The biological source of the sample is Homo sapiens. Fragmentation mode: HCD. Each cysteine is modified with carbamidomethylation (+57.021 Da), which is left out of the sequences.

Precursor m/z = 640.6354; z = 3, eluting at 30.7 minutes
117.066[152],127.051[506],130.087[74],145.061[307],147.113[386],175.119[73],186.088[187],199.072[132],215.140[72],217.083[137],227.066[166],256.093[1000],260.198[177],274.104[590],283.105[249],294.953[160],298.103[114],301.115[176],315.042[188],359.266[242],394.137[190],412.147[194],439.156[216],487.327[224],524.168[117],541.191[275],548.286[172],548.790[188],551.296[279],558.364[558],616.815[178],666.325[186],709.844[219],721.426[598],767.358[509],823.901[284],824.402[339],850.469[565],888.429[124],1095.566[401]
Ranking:
1. GSELDADHPGFKDNVYR [very strong]
Chemical formula: C83H122N24O29; Calculated monoisotopic mass: 1918.8810 Da; Mass error: +1.8 ppm; Share of listed intensity explained: 55%; Cleavages seen: 9 of 16; Precursor neutral mass: 1918.884 Da; Stretches of unproven order: G1-S2, A6-D7, P9-K12, N14-Y16
Fragment annotation: {"117.066": "a2", "127.051": "b2-H2O", "145.061": "b2", "175.119": "y1", "199.072": "int(SE-H2O)", "217.083": "int(SE)", "256.093": "b3-H2O", "274.104": "b3", "439.156": "int(DADH)", "548.286": "y9^2", "548.790": "y9^2 13C", "551.296": "y4", "616.815": "y10^2", "666.325": "y5", "709.844": "y12^2", "767.358": "y13^2", "823.901": "y14^2", "824.402": "y14^2 13C", "888.429": "y15^2", "1095.566": "y9"}